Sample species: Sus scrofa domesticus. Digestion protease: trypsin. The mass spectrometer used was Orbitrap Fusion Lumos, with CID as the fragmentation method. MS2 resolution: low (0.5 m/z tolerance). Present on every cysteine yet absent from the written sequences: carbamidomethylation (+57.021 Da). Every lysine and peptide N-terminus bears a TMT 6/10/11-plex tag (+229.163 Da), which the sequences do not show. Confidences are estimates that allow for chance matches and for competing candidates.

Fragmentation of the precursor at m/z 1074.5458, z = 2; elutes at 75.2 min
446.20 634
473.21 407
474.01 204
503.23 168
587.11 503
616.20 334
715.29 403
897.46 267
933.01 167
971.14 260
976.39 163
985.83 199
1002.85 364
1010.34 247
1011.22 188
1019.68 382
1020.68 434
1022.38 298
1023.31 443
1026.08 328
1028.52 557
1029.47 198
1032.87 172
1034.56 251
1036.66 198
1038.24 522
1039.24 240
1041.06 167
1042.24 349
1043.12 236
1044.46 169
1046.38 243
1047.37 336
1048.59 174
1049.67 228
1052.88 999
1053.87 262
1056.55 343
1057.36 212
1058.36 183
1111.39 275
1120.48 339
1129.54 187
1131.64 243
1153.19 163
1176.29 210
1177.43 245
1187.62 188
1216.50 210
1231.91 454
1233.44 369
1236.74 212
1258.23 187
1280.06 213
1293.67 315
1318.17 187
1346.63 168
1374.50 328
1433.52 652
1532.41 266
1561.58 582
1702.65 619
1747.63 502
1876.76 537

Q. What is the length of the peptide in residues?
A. 18 residues in total.

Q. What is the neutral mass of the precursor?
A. (m/z − 1.00728) × 2 = 2147.077 Da.

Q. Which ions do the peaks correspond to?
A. 1433.52: y13, 446.20: b2, 1702.65: y16, 1561.58: b13, 1028.52: b8, 1876.76: b16, 587.11: y5, 1747.63: b15, 715.29: b5, 1233.44: y11, 1120.48: y10, 616.20: b4, 897.46: b7-H2O, 1010.34: b8-H2O, 1029.47: b8 M+1, 1011.22: b8-H2O M+1, 1129.54: b9, 1346.63: y12, 503.23: b3

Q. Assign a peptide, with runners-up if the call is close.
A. TDGLVSLLTTSEDADEPR, probability 0.99

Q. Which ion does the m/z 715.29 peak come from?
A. It is b5 at m/z 715.29: the first 5 residues (TDGLV), charge 1+.